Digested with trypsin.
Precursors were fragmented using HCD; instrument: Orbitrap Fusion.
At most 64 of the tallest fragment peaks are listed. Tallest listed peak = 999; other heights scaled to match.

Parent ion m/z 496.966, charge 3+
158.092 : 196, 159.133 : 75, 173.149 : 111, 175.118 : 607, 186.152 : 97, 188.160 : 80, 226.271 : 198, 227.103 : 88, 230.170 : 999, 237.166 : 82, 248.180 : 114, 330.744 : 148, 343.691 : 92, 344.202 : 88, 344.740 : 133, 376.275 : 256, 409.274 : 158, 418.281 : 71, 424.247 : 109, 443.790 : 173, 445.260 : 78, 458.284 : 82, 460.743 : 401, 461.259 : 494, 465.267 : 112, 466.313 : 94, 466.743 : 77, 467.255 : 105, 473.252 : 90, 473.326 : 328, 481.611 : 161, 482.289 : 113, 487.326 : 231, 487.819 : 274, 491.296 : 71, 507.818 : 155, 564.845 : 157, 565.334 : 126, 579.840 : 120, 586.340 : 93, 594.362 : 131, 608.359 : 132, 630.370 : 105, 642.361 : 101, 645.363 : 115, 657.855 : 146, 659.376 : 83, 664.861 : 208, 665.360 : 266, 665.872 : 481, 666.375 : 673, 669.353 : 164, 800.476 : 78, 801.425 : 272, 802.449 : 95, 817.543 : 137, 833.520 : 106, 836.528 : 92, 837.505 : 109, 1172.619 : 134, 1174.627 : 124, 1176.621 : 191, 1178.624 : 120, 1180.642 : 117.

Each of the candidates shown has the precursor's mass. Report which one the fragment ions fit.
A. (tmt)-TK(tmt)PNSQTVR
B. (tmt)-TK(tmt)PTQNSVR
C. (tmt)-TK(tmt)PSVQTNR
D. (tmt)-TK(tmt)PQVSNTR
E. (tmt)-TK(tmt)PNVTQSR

(B)
Matches among the b and y ions: 5 for A, 8 for B, 4 for C, 4 for D and 4 for E.

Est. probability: 99%
Assignments: y1-NH3 (158.092), y1 (175.118), intact tag (230.170), b2²⁺ (344.740), b4²⁺ (443.790), precursor-NH3³⁺ (491.296), b5²⁺ (507.818), b6²⁺ (564.845), y8²⁺ (579.840), b7²⁺ (608.359), y7 (801.425)